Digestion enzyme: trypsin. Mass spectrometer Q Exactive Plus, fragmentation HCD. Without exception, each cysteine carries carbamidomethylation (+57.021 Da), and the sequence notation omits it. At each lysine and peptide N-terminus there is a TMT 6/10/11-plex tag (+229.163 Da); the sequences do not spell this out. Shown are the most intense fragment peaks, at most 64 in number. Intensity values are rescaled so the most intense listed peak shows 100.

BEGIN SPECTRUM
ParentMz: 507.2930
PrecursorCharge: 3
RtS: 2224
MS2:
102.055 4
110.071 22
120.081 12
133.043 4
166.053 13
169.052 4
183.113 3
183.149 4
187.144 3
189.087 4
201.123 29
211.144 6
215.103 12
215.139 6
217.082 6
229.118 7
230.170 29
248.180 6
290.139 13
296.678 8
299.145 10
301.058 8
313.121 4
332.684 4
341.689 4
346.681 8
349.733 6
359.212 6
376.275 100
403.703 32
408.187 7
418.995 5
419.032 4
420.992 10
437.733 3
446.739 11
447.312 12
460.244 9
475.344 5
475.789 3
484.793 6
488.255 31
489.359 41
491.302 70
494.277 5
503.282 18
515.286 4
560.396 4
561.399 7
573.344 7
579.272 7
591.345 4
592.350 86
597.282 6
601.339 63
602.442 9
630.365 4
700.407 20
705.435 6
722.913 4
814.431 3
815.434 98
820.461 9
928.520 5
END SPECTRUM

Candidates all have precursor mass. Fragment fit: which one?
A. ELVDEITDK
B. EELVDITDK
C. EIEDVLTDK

B, namely EELVDITDK. Matched b and y ion counts: 8 for A, 12 for B and 9 for C.

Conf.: 99%
Labelled peaks: imm(E) 102.06, int IT-CO 187.14, int TD-CO 189.09, int DI-CO 201.12, int VD 215.10, int IT 215.14, int TD 217.08, int DI 229.12, cleaved tag 230.17, y3^2+ 296.68, b1 359.21, y1 376.28, b2 488.26, y2 491.30, a3 573.34, y3 592.35, b3 601.34, b4 700.41, y4 705.44, b5 815.43, y5 820.46, b6 928.52